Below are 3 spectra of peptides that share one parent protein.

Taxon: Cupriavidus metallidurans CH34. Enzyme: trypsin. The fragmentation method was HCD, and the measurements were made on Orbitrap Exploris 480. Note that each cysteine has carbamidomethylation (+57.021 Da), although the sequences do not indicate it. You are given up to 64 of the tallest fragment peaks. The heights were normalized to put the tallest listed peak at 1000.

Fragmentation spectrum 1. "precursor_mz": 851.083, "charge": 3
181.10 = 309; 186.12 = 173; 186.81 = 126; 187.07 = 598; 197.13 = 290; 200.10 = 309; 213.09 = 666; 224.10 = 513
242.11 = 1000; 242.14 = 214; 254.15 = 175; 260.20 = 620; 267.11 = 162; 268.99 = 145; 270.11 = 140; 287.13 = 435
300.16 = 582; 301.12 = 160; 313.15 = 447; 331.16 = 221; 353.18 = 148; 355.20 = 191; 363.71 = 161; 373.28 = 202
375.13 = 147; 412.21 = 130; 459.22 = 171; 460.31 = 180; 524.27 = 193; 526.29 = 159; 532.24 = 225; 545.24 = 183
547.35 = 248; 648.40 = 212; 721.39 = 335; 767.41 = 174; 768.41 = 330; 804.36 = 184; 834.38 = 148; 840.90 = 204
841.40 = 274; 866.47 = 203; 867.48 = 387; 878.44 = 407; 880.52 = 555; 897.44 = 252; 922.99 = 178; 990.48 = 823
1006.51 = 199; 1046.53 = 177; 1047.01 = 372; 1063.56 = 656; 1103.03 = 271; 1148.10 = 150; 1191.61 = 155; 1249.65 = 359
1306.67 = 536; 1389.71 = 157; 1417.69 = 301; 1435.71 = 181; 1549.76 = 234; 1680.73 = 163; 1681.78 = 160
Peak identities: 260.20 y2 | 373.28 y3 | 460.31 y4 | 547.35 y5 | 648.40 y6 | 878.44 y8 | 1063.56 y10 | 1249.65 y11 | 1306.67 y12 | 1549.76 y14 | 840.90 y15++ | 897.44 y16++ | 990.48 y18++ | 1047.01 y19++ | 331.16 b4 | 459.22 b5 | 1046.53 y10-NH3 | 1417.69 y13-NH3 | 242.11 b3-H2O | 313.15 b4-H2O | 186.12 int(GK) | 187.07 int(GE) | 200.10 int(AQ) | 287.13 int(SAQ) | 300.16 int(LGE) | 375.13 int(MDQ) | 841.40 y15++ isotope
Call: ATSAQLGELMDQGWGKDDTSSLLK
Conf.: firm

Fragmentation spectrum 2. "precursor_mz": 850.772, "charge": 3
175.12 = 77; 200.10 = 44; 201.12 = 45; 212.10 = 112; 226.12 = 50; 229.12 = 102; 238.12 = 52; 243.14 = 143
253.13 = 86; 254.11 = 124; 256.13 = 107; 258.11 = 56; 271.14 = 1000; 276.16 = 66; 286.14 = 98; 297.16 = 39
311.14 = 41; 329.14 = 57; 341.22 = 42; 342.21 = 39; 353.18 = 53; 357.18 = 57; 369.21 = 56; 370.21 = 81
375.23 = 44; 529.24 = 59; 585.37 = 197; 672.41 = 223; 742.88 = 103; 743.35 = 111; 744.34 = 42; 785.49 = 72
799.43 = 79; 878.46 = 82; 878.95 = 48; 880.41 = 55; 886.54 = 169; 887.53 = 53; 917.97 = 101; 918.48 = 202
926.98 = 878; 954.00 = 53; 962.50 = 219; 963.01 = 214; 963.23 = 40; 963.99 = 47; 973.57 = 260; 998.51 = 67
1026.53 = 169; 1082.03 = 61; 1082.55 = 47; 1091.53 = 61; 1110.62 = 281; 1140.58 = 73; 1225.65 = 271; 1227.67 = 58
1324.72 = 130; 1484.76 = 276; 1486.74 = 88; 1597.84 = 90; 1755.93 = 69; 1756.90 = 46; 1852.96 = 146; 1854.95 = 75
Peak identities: 175.12 y1 | 276.16 y2 | 375.23 y3 | 585.37 y5 | 672.41 y6 | 785.49 y7 | 886.54 y8 | 973.57 y9 | 1110.62 y10 | 1225.65 y11 | 1324.72 y12 | 1484.76 y13 | 742.88 y13++ | 1597.84 y14 | 799.43 y14++ | 1755.93 y16 | 878.46 y16++ | 1852.96 y17 | 926.98 y17++ | 962.50 y18++ | 1026.53 y20++ | 1140.58 y22++ | 271.14 b3 | 370.21 b4 | 917.97 y17-H2O++ | 918.48 y17-NH3++ | 954.00 y18-NH3++ | 1082.03 y21-H2O++ | 1082.55 y21-NH3++ | 253.13 b3-H2O | 254.11 b3-NH3 | 353.18 b4-NH3 | 243.14 a3 | 342.21 a4 | 200.10 int(GAA) | 201.12 int(IS) | 226.12 int(APG) | 229.12 int(VE) | 238.12 int(PGT-H2O) | 256.13 int(PGT) | 258.11 int(EGA) | 286.14 int(VEG) | 297.16 int(GAAP) | 329.14 int(EGAA) | 357.18 int(VEGA) | 369.21 int(PGTI) | 529.24 int(PGTIC)
Call: NGVVEGAAPGTICVDHSTISPIVTR
Conf.: firm

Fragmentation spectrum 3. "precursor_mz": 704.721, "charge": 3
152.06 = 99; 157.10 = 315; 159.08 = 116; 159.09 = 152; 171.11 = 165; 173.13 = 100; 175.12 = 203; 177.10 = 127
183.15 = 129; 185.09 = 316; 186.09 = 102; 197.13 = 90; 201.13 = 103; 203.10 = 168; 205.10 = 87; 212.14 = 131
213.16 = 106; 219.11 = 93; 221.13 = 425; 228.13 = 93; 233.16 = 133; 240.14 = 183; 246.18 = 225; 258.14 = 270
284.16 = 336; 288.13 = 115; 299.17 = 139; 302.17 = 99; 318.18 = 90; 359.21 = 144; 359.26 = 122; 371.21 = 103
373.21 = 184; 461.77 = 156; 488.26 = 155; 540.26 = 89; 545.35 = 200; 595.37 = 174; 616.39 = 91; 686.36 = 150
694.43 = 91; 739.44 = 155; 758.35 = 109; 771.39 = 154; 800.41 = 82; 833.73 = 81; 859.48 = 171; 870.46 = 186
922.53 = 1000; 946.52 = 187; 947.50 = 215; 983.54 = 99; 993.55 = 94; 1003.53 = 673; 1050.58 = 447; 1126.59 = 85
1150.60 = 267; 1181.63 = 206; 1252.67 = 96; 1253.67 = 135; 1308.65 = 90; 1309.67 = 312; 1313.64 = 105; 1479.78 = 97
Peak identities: 175.12 y1 | 595.37 y5 | 694.43 y6 | 922.53 y8 | 461.77 y8++ | 993.55 y9 | 1050.58 y10 | 1181.63 y11 | 1252.67 y12 | 1309.67 y13 | 1479.78 y15 | 870.46 y17++ | 203.10 b2 | 302.17 b3 | 373.21 b4 | 185.09 b2-H2O | 284.16 b3-H2O | 228.13 int(GLG) | 288.13 int(MVG) | 299.17 int(GLGA) | 318.18 int(VAF) | 1253.67 y12 isotope
Call: TTVAFIGLGAMGAPMVGHLIR
Conf.: firm

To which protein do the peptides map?
2-hydroxy-3-oxopropionate reductase (Tartronate semialdehyde reductase) (garR, Q1LJI2).

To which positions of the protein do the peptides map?
TTVAFIGLGAMGAPMVGHLIR (2-22), NGVVEGAAPGTICVDHSTISPIVTR (79-103), ATSAQLGELMDQGWGKDDTSSLLK (260-283).

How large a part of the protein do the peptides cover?
Residue count: 70 covered of 289 total (24%).